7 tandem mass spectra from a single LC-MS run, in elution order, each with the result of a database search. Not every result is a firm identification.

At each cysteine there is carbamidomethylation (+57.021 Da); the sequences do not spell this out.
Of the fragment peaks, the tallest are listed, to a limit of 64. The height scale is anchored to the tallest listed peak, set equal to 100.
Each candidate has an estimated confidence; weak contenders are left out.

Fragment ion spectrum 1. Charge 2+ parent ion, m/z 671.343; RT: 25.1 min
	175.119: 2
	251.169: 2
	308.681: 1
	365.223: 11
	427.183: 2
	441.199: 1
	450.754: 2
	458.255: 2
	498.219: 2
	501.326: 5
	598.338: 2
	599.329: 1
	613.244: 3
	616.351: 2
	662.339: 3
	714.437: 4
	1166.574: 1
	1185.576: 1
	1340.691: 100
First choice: unknown

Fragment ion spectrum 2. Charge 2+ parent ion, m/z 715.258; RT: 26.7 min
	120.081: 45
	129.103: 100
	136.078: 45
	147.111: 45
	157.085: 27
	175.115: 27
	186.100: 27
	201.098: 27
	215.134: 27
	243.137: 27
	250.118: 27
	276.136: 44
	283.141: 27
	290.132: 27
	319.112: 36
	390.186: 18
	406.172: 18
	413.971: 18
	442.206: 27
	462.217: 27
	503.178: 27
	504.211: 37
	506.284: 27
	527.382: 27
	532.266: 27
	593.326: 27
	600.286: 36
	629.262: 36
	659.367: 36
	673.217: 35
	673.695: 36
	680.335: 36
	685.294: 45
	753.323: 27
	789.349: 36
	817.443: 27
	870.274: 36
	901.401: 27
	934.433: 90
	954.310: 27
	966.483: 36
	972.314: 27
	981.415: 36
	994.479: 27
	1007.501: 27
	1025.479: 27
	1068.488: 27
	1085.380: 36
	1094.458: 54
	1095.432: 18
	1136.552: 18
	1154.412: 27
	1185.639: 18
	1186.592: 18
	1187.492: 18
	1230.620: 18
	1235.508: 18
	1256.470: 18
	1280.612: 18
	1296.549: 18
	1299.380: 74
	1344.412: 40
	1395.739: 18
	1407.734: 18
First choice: no reliable match

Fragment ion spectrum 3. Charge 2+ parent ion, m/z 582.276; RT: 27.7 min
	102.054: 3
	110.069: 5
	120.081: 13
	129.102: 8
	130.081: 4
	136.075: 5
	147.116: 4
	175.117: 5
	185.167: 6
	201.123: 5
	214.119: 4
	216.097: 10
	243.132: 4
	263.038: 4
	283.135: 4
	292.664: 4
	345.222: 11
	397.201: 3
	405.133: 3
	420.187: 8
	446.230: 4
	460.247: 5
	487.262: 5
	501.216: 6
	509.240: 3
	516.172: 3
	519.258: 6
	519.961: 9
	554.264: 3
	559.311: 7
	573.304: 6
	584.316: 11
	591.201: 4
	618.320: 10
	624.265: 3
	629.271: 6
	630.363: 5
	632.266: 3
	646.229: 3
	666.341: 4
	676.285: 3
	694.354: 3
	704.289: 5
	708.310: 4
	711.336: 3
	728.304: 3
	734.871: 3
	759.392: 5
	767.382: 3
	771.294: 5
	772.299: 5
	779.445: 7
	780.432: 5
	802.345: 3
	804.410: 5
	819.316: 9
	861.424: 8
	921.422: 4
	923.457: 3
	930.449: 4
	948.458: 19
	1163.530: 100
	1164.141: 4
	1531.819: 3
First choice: TNSVEEIDEK (prob. 0.35); or other (prob. 0.65)
Assignments: immonium E 102.054, y1-H2O 129.102, b2 216.097, y7 861.424, y8-H2O 930.449, y8 948.458

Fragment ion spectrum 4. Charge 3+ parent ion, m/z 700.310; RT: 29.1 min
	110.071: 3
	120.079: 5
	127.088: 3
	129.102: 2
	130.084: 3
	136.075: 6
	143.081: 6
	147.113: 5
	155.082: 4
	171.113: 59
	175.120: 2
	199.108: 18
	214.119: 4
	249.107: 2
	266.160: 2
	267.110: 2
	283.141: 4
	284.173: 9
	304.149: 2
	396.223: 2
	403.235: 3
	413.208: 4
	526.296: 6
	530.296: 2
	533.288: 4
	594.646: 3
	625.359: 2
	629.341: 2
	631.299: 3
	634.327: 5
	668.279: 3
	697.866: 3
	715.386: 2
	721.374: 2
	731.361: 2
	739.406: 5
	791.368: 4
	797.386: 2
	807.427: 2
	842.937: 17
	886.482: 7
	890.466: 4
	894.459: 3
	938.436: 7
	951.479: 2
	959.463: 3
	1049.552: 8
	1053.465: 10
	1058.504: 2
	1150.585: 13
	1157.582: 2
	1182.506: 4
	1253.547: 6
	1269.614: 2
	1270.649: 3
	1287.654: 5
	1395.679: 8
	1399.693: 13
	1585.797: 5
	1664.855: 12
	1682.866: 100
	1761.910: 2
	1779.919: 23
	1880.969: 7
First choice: not identified

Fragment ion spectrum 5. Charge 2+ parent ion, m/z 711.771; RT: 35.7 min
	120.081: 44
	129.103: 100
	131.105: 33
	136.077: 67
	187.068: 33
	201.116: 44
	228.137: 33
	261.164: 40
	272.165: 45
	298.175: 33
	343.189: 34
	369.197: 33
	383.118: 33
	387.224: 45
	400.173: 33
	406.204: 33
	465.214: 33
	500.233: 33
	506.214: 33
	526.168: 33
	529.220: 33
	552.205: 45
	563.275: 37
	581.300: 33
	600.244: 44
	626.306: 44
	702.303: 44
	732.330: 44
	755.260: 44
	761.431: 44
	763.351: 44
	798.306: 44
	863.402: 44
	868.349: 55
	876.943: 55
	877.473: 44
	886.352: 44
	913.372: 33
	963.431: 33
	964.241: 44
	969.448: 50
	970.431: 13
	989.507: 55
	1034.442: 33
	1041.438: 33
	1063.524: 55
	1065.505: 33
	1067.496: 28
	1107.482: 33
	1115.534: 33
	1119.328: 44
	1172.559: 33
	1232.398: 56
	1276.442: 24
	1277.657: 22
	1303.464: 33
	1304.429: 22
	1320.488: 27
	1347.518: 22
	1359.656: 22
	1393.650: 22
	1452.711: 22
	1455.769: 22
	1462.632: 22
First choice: unidentified

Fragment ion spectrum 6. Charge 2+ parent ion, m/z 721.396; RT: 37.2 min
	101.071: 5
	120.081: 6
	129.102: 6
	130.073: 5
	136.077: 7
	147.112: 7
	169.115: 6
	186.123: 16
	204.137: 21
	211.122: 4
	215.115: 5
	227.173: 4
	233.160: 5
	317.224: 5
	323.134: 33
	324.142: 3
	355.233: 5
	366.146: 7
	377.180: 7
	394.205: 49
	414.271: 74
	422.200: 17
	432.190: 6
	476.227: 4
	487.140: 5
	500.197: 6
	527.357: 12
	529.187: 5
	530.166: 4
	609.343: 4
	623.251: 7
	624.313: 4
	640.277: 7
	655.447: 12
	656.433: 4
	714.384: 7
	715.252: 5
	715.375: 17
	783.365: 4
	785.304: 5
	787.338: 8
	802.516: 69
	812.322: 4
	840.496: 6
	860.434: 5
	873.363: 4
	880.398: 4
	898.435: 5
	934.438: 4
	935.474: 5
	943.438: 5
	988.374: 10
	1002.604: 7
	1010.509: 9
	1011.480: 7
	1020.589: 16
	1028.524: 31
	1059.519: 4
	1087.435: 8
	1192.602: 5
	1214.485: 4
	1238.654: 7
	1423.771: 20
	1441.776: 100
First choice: GKAAIDVVCNPLGK (prob. 0.30); or other (prob. 0.70)
Assignments: y1-H2O 129.102, y1 147.112, b2 186.123, y2 204.137, y3 317.224, y7 2+ 394.205, y4 414.271, b10-H2O 1010.509, b10-NH3 1011.480, b10 1028.524, b12 1238.654, parent 1441.776

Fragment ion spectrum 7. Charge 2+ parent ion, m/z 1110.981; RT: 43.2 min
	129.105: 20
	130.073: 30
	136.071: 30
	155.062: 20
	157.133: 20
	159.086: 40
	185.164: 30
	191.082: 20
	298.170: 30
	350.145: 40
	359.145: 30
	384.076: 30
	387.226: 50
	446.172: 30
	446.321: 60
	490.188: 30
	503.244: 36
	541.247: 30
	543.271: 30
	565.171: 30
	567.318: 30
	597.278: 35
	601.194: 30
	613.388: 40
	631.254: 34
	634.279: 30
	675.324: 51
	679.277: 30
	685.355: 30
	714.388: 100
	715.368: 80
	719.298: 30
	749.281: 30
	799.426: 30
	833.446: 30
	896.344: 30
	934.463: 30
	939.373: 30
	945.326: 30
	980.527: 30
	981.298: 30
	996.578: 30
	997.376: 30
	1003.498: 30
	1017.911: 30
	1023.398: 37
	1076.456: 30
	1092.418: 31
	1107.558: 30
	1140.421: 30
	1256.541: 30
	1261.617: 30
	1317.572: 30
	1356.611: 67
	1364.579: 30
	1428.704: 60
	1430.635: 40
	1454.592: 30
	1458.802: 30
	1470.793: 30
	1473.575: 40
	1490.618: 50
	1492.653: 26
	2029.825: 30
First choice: unidentified

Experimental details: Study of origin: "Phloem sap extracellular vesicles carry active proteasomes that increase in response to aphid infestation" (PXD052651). Taxon: Cucumis melo var. momordica. Phloem sap EVs purified, processed by automated SP3 on carboxylate magnetic beads, trypsin digested; nanoLC C18 60 min gradient on TripleTOF 6600plus, data-dependent acquisition. Sample details: material: phloem sap extracellular vesicles. Digestion was done with trypsin. The spectra were recorded on TripleTOF 5600.